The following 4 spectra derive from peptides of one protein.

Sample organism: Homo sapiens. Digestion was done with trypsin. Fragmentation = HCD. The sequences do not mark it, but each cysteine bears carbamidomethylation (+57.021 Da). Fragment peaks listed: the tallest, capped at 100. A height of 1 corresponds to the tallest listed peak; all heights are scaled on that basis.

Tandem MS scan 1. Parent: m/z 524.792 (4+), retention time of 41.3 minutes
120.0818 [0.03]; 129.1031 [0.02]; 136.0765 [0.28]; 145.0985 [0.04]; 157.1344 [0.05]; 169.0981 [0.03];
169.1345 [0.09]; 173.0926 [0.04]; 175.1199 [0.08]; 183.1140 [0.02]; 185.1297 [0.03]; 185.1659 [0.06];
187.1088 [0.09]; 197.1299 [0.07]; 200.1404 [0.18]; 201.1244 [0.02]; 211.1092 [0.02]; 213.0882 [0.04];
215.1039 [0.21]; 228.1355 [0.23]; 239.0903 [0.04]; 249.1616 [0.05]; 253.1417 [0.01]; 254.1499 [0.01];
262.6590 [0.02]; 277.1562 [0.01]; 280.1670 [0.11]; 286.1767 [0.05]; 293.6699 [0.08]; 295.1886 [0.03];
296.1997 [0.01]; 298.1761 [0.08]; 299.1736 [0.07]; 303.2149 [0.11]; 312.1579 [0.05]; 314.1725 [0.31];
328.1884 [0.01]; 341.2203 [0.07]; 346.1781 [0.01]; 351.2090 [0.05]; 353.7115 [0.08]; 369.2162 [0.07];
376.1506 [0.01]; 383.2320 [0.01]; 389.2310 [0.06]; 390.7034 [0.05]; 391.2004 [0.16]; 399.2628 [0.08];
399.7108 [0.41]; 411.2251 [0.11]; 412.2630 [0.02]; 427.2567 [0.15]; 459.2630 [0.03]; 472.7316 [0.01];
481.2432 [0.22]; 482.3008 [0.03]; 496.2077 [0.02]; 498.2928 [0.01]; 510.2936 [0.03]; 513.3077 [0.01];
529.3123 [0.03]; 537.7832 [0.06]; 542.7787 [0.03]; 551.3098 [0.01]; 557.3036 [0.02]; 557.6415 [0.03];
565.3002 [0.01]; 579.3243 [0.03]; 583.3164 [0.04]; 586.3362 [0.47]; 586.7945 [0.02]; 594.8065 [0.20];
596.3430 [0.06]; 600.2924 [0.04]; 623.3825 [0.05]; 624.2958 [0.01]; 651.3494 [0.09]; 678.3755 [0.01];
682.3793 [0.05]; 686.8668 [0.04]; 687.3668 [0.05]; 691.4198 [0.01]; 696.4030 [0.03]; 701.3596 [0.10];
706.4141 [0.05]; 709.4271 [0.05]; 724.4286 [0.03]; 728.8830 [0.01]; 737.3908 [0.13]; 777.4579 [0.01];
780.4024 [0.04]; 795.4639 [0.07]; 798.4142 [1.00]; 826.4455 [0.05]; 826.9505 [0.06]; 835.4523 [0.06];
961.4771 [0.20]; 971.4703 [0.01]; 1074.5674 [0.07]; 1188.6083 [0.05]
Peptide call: VDVIPVTAINLYPDGPEKR
Match probability: 99%
Other possibilities: none
Fragment assignments: y1 at 175.1199, y2 at 303.2149, y4 at 529.3123, y5 at 586.3362, y5 2+ at 293.6699, y6 at 701.3596, y7 at 798.4142, y7 2+ at 399.7108, y8 at 961.4771, y8 2+ at 481.2432, y9 at 1074.5674, y9 2+ at 537.7832, y10 at 1188.6083, y10 2+ at 594.8065, y11 2+ at 651.3494, y12 2+ at 686.8668, y13 2+ at 737.3908, y15 2+ at 835.4523, y15 3+ at 557.3036, b2 at 215.1039, b3 at 314.1725, b4 at 427.2567, b6 at 623.3825, b7 at 724.4286, b8 at 795.4639, y7-H2O at 780.4024, y7-H2O 2+ at 390.7034, y7-NH3 2+ at 391.2004, y8-NH3 2+ at 472.7316, y13-NH3 2+ at 728.8830, y15-H2O 2+ at 826.4455, b7-H2O at 706.4141, b8-H2O at 777.4579, a2 at 187.1088, a3 at 286.1767, a4 at 399.2628, int. TA-CO at 145.0985, int. AI-CO at 157.1344, int. PV-CO at 169.1345, int. TA at 173.0926, int. VT-H2O at 183.1140, int. AI at 185.1297, int. PV at 197.1299, int. IN-CO at 200.1404, int. VT at 201.1244, int. PD at 213.0882, int. IN at 228.1355, int. LY-CO at 249.1616, int. LY at 277.1562, int. PVT-H2O at 280.1670, int. PVT at 298.1761, int. AIN at 299.1736, int. DVI at 328.1884, int. INL at 341.2203, int. PVTA at 369.2162, int. YPD at 376.1506, int. PVTAI at 482.3008, int. PDGPE at 496.2077, int. PVTAIN at 596.3430, Y immonium at 136.0765, y15 3+ M+1 at 557.6415, y12 2+ M+1 at 687.3668, y15-H2O 2+ M+1 at 826.9505

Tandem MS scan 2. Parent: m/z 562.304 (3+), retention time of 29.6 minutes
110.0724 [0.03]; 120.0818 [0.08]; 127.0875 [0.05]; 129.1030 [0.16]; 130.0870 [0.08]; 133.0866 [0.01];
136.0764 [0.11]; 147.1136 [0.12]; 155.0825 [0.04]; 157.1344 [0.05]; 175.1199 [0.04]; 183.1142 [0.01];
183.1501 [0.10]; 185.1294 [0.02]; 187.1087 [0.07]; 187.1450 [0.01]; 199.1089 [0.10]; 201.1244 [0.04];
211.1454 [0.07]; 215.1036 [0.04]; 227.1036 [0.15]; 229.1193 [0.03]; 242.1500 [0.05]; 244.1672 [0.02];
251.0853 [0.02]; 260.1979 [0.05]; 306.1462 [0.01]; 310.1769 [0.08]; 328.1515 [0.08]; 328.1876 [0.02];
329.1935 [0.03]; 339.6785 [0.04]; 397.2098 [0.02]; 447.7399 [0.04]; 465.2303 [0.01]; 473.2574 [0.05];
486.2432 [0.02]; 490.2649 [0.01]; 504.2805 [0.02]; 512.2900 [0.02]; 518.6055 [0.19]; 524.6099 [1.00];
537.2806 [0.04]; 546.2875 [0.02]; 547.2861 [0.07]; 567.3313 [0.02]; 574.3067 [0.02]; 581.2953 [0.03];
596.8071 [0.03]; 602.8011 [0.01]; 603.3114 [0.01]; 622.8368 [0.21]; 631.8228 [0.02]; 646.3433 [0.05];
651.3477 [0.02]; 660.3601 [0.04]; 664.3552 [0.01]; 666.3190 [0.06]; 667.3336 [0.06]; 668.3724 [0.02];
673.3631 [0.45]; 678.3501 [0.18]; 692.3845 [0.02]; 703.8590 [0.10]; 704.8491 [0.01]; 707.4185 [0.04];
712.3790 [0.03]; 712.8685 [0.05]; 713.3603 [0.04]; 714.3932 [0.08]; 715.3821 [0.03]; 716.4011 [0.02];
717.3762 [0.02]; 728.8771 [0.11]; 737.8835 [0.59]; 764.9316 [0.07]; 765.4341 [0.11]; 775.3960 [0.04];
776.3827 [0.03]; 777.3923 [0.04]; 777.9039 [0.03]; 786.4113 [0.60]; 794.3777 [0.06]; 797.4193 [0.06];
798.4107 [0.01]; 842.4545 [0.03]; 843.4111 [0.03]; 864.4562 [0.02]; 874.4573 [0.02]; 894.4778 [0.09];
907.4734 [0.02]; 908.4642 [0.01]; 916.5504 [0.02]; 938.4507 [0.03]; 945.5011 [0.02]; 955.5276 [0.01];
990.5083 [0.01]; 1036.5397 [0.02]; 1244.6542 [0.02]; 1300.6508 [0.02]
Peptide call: LPETPLRAEPPSSYK
Match probability: 99%
Other possibilities: none
Fragment assignments: y1 at 147.1136, y2 at 310.1769, y3 at 397.2098, y3 2+ at 199.1089, y5 at 581.2953, y6 at 678.3501, y6 2+ at 339.6785, y10 2+ at 574.3067, y11 2+ at 622.8368, y12 2+ at 673.3631, y13 2+ at 737.8835, y14 2+ at 786.4113, y14 3+ at 524.6099, b2 at 211.1454, b9 2+ at 504.2805, y1-H2O at 129.1030, y1-NH3 at 130.0870, y12-H2O 2+ at 664.3552, y13-H2O 2+ at 728.8771, y14-NH3 2+ at 777.9039, a2 at 183.1501, int. PE at 227.1036, int. PET at 328.1515, int. PLRAE at 567.3313, Y immonium at 136.0764

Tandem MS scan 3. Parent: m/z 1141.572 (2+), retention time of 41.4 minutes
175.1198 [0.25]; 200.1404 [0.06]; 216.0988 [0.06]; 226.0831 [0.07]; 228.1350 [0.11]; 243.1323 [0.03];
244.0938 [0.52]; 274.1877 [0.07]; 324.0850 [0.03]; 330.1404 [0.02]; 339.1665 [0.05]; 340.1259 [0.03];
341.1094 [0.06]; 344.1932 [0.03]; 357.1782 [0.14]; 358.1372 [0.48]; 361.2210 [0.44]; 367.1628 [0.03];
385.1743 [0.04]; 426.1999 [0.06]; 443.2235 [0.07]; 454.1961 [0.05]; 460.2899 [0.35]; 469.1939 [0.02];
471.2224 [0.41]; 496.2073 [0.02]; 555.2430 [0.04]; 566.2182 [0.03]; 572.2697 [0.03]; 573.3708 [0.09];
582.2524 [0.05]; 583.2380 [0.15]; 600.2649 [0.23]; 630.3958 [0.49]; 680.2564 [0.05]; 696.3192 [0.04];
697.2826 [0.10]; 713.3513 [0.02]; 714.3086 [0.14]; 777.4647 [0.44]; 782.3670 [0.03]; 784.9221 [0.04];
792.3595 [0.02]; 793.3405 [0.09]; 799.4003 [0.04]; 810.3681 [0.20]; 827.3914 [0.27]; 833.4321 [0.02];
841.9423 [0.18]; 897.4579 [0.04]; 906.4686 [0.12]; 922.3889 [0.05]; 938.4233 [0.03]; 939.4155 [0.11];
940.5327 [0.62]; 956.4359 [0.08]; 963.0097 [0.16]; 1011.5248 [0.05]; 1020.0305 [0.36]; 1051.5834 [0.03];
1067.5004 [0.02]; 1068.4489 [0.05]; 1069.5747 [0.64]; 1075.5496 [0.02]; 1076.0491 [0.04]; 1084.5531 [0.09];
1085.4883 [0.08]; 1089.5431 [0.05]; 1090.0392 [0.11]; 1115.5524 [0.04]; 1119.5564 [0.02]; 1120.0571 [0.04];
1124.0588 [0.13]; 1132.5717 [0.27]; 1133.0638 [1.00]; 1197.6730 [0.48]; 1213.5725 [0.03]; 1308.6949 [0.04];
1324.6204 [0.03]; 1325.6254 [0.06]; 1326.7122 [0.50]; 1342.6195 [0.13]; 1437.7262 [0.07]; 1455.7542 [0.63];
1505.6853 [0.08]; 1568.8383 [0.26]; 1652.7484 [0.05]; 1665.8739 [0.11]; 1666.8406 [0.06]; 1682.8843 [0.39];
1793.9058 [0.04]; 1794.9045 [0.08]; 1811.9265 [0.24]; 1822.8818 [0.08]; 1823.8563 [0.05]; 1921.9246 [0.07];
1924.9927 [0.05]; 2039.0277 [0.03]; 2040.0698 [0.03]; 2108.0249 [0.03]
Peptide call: NENLENLEEKEYFGIVSVR
Match probability: 99%
Other possibilities: none
Fragment assignments: y1 at 175.1198, y2 at 274.1877, y3 at 361.2210, y4 at 460.2899, y5 at 573.3708, y6 at 630.3958, y7 at 777.4647, y8 at 940.5327, y9 at 1069.5747, y10 at 1197.6730, y11 at 1326.7122, y12 at 1455.7542, y13 at 1568.8383, y13 2+ at 784.9221, y14 at 1682.8843, y14 2+ at 841.9423, y15 at 1811.9265, y15 2+ at 906.4686, y16 2+ at 963.0097, y17 2+ at 1020.0305, y18 2+ at 1084.5531, b2 at 244.0938, b3 at 358.1372, b4 at 471.2224, b5 at 600.2649, b6 at 714.3086, b7 at 827.3914, b8 at 956.4359, b9 at 1085.4883, b10 at 1213.5725, b11 at 1342.6195, b12 at 1505.6853, b13 at 1652.7484, b16 at 1921.9246, b18 at 2108.0249, y3-NH3 at 344.1932, y11-H2O at 1308.6949, y14-NH3 2+ at 833.4321, y15-H2O at 1793.9058, y15-NH3 at 1794.9045, y15-H2O 2+ at 897.4579, y17-NH3 2+ at 1011.5248, y18-H2O 2+ at 1075.5496, b2-H2O at 226.0831, b3-H2O at 340.1259, b3-NH3 at 341.1094, b4-NH3 at 454.1961, b5-H2O at 582.2524, b5-NH3 at 583.2380, b6-NH3 at 697.2826, b7-NH3 at 810.3681, b8-H2O at 938.4233, b8-NH3 at 939.4155, b9-NH3 at 1068.4489, a2 at 216.0988, a3 at 330.1404, a4 at 443.2235, a5 at 572.2697, a7 at 799.4003, parent-H2O 2+ at 1132.5717, parent-NH3 2+ at 1133.0638, int. NL-CO at 200.1404, int. NL at 228.1350, int. ENL-H2O at 339.1665, int. ENL at 357.1782, y18-H2O 2+ M+1 at 1076.0491

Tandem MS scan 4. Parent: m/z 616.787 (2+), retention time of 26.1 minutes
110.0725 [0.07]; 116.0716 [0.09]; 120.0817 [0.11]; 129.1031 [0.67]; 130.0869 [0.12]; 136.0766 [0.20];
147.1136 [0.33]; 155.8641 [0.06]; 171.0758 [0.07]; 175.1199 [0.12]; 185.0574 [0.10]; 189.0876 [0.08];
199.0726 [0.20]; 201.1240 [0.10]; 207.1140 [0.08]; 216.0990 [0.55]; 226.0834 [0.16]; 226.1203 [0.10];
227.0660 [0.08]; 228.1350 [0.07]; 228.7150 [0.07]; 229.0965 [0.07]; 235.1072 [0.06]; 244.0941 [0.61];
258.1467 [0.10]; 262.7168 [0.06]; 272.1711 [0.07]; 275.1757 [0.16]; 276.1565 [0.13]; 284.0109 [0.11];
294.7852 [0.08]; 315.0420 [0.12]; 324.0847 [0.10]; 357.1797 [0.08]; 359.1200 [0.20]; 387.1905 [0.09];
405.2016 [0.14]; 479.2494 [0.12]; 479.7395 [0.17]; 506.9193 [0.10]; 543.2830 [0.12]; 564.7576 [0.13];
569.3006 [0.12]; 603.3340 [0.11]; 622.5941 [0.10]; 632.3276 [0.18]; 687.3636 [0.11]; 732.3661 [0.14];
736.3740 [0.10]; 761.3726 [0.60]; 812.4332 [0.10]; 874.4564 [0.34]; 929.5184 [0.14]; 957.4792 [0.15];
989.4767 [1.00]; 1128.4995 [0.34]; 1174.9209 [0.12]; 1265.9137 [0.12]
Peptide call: NEN(deam)LENLEEK
Match probability: 99%
Other possibilities: none
Fragment assignments: y1 at 147.1136, y2 at 276.1565, y3 at 405.2016, y5 at 632.3276, y6 at 761.3726, y7 at 874.4564, y8 at 989.4767, b2 at 244.0941, b3 at 359.1200, y1-H2O at 129.1031, y1-NH3 at 130.0869, y2-H2O at 258.1467, y3-H2O at 387.1905, b2-H2O at 226.0834, b2-NH3 at 227.0660, a2 at 216.0990, int. NL at 228.1350, int. LEN at 357.1797

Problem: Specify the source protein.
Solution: Glycoprotein integral membrane protein 1 (GINM1, Q9NU53).

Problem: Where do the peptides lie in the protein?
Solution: NENLENLEEK (95-104), NENLENLEEKEYFGIVSVR (95-113), LPETPLRAEPPSSYK (225-239), VDVIPVTAINLYPDGPEKR (302-320).

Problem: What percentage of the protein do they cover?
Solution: 16% (53 of 330 residues).